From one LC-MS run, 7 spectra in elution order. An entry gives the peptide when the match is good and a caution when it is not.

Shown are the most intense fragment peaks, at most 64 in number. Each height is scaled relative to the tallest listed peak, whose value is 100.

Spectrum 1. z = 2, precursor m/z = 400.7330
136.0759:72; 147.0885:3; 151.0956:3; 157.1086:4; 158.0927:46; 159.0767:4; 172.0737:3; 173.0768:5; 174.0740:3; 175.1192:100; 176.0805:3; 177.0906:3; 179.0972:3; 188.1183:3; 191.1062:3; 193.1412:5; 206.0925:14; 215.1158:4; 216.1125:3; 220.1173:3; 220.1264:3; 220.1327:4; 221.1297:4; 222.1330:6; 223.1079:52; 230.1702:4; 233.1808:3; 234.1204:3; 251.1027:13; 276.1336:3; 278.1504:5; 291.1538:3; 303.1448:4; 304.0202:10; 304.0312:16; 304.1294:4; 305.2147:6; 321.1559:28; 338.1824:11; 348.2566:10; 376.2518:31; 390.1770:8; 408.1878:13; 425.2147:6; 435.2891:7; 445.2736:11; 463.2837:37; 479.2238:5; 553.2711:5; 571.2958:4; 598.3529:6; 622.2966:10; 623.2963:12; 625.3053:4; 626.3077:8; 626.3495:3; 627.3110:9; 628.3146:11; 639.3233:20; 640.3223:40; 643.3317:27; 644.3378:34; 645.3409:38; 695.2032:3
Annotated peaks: none made
First choice: none found

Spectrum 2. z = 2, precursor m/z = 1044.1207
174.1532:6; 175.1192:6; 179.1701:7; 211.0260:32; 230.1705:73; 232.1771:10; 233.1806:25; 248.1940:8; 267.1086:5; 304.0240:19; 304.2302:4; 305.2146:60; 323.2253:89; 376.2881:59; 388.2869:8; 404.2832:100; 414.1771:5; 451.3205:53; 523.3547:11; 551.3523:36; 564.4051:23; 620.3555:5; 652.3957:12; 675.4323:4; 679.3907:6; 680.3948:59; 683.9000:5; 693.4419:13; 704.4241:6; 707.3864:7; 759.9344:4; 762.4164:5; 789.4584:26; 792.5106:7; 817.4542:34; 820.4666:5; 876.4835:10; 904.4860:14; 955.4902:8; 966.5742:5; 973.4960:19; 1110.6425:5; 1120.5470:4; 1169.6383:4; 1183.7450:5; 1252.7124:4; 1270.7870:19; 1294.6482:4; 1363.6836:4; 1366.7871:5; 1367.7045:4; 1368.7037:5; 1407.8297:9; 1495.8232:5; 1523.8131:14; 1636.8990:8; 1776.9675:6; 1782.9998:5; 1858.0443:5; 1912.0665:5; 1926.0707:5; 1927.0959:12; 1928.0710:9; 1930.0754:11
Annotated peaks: none made
First choice: none found

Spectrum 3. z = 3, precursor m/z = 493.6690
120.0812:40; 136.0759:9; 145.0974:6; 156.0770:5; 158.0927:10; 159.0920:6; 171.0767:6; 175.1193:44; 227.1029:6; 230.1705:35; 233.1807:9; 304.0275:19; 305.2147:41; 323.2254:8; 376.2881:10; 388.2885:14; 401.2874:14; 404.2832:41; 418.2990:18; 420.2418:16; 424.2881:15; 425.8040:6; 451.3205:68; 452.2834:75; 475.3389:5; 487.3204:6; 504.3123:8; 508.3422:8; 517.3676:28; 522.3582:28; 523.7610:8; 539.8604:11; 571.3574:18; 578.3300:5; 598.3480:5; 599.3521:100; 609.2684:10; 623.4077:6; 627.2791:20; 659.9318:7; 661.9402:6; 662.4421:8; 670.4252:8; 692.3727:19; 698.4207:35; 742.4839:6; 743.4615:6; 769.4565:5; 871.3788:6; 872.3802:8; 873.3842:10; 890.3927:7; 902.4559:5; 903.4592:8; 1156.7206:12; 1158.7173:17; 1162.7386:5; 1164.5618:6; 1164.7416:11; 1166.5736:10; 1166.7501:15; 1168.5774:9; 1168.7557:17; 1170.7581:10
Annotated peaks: 175.1193 (y1), 305.2147 (cleaved tag), 401.2874 (y3), 539.8604 (b4^2+), 158.0927 (y1-17), 742.4839 (y6), 425.8040 (b2^2+), 475.3389 (b3^2+)
First choice: (tmtpro)-K(tmtpro)LVELLR - toss-up, 60%

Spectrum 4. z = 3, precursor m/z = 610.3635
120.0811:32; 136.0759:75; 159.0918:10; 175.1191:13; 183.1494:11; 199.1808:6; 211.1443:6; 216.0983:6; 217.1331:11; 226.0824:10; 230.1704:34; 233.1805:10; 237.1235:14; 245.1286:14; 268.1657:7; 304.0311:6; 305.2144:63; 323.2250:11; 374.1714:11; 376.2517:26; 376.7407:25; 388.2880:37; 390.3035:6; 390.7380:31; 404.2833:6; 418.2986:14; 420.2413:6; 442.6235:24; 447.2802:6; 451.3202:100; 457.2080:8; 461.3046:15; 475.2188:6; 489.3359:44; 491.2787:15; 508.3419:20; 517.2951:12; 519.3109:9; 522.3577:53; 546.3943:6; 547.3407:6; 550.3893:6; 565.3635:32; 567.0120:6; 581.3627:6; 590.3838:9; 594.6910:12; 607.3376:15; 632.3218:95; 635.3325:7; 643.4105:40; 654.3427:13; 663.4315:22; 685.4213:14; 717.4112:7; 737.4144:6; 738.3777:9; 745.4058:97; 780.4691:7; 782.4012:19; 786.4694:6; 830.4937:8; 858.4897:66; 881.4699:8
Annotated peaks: 451.3202 (y1), 745.4058 (b4), 632.3218 (b3), 136.0759 (Y immonium), 858.4897 (b5), 305.2144 (cleaved tag), 522.3577 (y2), 685.4213 (y3), 517.2951 (b2), 830.4937 (a5), 717.4112 (a4), 786.4694 (y4)
First choice: (tmtpro)-PDDLLIATYAK(tmtpro) at M+1 - very likely, 90%
Monoisotopic mass: 1827.0639 Da

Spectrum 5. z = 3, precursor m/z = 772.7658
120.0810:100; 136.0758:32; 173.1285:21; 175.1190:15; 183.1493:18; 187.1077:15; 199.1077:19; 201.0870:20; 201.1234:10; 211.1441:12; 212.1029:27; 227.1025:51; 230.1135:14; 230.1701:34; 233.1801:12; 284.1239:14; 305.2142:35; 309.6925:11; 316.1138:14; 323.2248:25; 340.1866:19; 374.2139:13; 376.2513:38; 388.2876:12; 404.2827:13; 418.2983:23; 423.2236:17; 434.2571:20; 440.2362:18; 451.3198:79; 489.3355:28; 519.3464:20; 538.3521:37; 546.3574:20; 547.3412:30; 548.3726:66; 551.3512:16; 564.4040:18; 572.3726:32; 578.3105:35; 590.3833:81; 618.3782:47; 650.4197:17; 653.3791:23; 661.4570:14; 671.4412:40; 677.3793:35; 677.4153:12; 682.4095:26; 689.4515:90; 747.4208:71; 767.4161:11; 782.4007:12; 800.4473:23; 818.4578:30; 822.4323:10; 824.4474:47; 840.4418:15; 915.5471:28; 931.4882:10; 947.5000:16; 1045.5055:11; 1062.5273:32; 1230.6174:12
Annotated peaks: none made
First choice: not identified

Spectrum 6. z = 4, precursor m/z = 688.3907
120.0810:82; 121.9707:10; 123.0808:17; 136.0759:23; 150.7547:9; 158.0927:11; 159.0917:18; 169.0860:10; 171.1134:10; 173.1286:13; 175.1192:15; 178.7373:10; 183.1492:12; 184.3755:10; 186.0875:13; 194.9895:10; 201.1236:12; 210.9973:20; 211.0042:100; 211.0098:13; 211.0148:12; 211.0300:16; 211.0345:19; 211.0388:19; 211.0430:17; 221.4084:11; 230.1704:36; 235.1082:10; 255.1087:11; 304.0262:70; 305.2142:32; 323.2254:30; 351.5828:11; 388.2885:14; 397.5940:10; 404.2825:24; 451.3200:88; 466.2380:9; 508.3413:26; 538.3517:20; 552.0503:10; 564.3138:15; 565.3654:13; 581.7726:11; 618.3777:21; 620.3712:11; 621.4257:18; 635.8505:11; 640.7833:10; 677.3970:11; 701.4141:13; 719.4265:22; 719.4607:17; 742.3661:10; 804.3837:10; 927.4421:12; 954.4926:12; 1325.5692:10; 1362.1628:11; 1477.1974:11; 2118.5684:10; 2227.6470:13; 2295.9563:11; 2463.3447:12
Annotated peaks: none made
First choice: unassigned

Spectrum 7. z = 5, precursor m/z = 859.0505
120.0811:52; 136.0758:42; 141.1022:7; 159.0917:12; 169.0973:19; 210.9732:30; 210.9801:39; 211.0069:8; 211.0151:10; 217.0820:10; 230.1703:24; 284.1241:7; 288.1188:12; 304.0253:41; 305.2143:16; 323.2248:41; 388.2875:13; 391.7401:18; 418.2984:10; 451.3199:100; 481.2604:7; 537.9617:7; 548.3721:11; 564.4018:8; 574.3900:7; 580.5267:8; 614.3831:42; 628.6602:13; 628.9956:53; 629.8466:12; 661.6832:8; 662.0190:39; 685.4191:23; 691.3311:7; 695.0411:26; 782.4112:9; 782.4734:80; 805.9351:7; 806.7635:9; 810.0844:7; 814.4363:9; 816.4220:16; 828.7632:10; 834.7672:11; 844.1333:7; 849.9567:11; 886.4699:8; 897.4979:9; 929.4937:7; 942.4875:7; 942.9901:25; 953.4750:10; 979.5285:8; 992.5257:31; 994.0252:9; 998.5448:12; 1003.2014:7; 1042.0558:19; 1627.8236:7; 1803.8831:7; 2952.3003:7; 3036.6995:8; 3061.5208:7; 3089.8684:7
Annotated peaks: none made
First choice: none found

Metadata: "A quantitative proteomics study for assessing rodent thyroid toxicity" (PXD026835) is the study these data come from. Organism of origin: Rattus norvegicus. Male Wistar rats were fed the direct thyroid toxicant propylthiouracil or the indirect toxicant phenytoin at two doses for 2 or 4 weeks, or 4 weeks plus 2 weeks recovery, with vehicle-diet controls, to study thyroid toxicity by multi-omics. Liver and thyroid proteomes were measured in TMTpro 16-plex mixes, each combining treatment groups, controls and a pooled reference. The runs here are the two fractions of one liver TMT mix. Tissue lysed in RIPA buffer with inhibitors; SP3 digestion with trypsin; TMTpro 16-plex labelling; two fractions; nano-LC (UltiMate 3000, NanoMate ESI) on Q Exactive HF, top-15 data-dependent acquisition. Recorded for this sample: strain: Wistar (RjHan:WI), male; material: liver; fraction: 1. Enzyme used for proteolysis: trypsin. The peptide ions were fragmented by HCD; the mass spectrometer was Q Exactive HF.